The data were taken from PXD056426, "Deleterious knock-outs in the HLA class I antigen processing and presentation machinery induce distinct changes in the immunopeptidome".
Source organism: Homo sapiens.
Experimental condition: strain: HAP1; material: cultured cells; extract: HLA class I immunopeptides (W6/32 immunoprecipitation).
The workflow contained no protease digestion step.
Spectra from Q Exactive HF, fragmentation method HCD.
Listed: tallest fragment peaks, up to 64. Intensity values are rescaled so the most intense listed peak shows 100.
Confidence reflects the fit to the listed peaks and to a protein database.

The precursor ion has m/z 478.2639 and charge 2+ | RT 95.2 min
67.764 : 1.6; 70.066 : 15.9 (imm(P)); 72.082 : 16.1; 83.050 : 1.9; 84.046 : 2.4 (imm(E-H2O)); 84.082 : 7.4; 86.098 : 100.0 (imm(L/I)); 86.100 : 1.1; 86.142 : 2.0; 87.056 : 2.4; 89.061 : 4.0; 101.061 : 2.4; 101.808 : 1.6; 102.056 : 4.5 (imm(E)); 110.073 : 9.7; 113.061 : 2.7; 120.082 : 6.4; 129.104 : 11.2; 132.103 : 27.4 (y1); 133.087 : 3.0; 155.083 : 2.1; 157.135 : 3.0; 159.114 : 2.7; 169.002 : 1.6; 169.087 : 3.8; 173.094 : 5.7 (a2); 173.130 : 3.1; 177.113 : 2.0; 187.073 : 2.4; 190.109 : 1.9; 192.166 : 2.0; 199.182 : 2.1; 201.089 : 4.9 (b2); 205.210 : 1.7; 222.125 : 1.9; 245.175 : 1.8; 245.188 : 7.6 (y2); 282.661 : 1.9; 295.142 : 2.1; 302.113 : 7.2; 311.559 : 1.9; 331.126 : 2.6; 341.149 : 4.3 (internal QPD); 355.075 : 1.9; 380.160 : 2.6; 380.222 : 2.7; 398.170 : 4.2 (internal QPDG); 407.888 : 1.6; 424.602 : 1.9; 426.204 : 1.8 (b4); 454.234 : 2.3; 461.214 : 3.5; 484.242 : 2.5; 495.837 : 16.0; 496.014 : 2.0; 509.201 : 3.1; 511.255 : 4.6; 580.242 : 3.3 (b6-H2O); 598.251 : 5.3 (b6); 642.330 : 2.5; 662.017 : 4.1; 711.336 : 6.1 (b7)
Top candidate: AEQPDGLIL
Chance of being right: 0.50
Also possible: ADPEGAGLLL, probability 0.45
Another sequence also explains some of the peaks.
Precursor neutral mass: 954.513 Da